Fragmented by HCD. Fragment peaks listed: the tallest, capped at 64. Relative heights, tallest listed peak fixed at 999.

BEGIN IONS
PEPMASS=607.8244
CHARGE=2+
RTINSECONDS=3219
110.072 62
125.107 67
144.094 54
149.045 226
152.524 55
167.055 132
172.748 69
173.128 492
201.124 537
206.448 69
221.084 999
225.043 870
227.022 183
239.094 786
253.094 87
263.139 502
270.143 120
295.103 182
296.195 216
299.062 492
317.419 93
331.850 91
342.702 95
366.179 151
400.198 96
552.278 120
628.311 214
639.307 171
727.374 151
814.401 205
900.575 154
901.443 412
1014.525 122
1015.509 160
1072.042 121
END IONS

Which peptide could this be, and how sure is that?
LSLSSVLDHPF, probability 99%

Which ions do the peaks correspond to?
Imm-H (110.072), a2 (173.128), b2 (201.124), y2 (263.139), b3-H2O (296.195), internal LDH (366.179), y3 (400.198), y5 (628.311), y6 (727.374), y7 (814.401), y8 (901.443), y9 (1014.525)

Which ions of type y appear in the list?
y2, y3, y5, y6, y7, y8 and y9.